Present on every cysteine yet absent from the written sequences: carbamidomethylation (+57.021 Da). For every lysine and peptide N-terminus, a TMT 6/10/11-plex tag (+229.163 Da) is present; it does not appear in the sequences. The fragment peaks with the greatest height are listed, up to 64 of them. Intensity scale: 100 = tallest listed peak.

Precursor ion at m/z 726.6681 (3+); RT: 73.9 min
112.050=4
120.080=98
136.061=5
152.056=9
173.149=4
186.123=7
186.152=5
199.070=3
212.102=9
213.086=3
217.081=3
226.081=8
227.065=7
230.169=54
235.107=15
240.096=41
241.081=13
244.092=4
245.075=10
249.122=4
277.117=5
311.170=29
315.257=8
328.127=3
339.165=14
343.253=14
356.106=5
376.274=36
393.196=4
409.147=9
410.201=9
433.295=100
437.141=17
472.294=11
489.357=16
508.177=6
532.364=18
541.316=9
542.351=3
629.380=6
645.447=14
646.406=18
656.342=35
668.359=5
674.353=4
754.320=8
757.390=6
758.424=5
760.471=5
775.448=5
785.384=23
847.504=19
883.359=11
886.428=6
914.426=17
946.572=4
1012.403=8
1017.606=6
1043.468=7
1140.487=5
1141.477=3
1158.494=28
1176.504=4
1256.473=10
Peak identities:
  120.080 Imm-F
  217.081 internal-DE-CO
  226.081 internal-EN-H2O
  227.065 internal-DE-H2O
  230.169 cleaved tag
  244.092 internal-EN
  245.075 internal-DE
  249.122 internal-FE-CO
  277.117 internal-FE
  315.257 a1
  343.253 b1
  376.274 y1
  433.295 y2
  472.294 b2
  532.364 y3
  541.316 b3-H3PO4
  629.380 y4-NH3
  646.406 y4
  656.342 b4-H3PO4
  754.320 b4
  758.424 y5-NH3
  775.448 y5
  785.384 b5-H3PO4
  883.359 b5
  914.426 b6-H3PO4
  1012.403 b6
  1043.468 b7-H3PO4
  1158.494 b8-H3PO4
  1256.473 b8
Candidates:
- IES(ph)DEEEDFENVGK (0.99)
Molecular formula: C84[13C]8H143N18[15N]2O38P; Calculated monoisotopic mass: 2176.9819 Da; Share of listed intensity explained: 64%; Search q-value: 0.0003; Organism: Homo sapiens; Precursor neutral mass: 2176.982 Da; Order not fixed by the main ion series: S3-D4, E7-D8

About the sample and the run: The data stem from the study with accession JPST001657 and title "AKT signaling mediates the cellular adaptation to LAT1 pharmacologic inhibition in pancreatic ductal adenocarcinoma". This one is from Homo sapiens. The enzyme used for digestion was trypsin. MS used: Q Exactive.